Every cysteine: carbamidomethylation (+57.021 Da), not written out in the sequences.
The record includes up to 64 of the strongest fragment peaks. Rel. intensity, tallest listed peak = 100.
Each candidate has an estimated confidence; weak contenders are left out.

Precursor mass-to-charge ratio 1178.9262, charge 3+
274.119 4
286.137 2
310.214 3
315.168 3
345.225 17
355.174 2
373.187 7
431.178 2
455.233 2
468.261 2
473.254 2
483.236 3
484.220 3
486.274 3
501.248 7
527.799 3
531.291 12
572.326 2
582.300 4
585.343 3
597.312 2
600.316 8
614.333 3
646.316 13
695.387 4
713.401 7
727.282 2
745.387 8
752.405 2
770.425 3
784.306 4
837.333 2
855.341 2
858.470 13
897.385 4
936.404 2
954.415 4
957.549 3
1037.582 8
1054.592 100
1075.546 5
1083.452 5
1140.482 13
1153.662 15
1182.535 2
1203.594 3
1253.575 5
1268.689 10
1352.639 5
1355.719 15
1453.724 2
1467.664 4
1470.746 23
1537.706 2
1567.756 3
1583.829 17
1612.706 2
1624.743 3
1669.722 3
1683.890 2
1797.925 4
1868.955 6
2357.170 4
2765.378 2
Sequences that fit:
1. VQSWVIGPGIGDDGDAVADVLDSDVPVLVDADGLR (confidence 99%)
Modified residues: none
Elemental formula: C154H244N40O55
Theoretical neutral mass: 3533.7526 Da
Species: Streptomyces rimosus
Observed mass: 3533.757 Da
Order not fixed by the main ion series: V1-S3, P8-I10, G11-A16, D19-V20, A31-D32, G33-R35
Peak labels:
| m/z | ion |
|---|---|
| 274.119 | internal SW |
| 310.214 | internal PVL |
| 315.168 | b3 |
| 345.225 | y3 |
| 373.187 | internal SWV |
| 431.178 | internal LDSD |
| 473.254 | a4 |
| 483.236 | b4-H2O |
| 484.220 | b4-NH3 |
| 486.274 | internal SWVI |
| 501.248 | b4 |
| 527.799 | y10(2+) |
| 531.291 | y5 |
| 582.300 | b5-H2O |
| 600.316 | b5 |
| 646.316 | y6 |
| 695.387 | b6-H2O |
| 713.401 | b6 |
| 745.387 | y7 |
| 752.405 | b7-H2O |
| 770.425 | b7 |
| 858.470 | y8 |
| 957.549 | y9 |
| 1037.582 | b10 |
| 1054.592 | y10 |
| 1153.662 | y11 |
| 1268.689 | y12 |
| 1355.719 | y13 |
| 1453.724 | y14-NH3 |
| 1470.746 | y14 |
| 1567.756 | b16 |
| 1583.829 | y15 |
| 1797.925 | y17 |
| 1868.955 | y18 |
| 2765.378 | y28 |

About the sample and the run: The sample was obtained from Streptomyces rimosus subsp. rimosus. Experimental condition: material: cells. The digest was prepared with trypsin. Acquisition instrument: Q Exactive HF. Fragment m/z values are singly charged equivalents where a charge could be assigned, and as recorded otherwise.